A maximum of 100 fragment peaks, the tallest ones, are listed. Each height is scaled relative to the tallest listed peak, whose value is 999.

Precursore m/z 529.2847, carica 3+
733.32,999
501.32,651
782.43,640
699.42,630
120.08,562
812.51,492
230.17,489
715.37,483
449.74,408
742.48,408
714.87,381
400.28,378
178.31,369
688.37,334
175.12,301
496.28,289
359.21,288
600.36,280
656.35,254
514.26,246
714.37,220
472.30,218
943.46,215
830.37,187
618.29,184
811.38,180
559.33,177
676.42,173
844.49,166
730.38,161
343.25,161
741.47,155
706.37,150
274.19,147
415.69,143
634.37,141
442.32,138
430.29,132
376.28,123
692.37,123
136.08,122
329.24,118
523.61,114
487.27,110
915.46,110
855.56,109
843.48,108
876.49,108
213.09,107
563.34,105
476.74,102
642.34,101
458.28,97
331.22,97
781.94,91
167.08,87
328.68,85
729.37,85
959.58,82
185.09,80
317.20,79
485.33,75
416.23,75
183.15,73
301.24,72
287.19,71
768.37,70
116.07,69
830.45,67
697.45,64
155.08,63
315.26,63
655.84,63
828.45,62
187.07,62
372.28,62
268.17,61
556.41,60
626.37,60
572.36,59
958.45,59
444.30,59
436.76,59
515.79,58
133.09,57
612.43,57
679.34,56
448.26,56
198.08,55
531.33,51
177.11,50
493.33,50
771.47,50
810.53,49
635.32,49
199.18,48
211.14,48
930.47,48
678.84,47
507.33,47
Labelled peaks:
- y1, 175.12
- y5, 634.37
- y7²⁺, 449.74
- y8²⁺, 514.26
- y10²⁺, 635.32
- b1, 317.20
- b2, 430.29
- b3, 559.33
- b4, 688.37
- y6-NH3, 768.37
- a3, 531.33
- precursor-NH3³⁺, 523.61
- immonium F, 120.08
- intact tag, 230.17
Candidates:
1. (+229.16)-SLEEIEALFQR with a sodium ion in place of a proton (+21.982 Da); the site is not settled	weak
Precursor neutral mass: 1584.832 Da

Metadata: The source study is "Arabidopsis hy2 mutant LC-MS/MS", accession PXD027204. The material is from Arabidopsis thaliana. Seedlings lysed in urea/SDS buffer, FASP digestion, TMT6 labelling, offline pre-fractionation on Ultimate 3000, nano-LC-MS/MS on Orbitrap Fusion Lumos with EASY-nLC; Proteome Discoverer 2.1 and Scaffold Q+. Recorded for this sample: strain: Col-4; material: seedlings; genotype: wild type; medium: half-strength Murashige and Skoog, 1% sucrose, agar; fraction: 5. Digestion of the proteins employed trypsin. Which instrument and fragmentation? Orbitrap Fusion Lumos and HCD.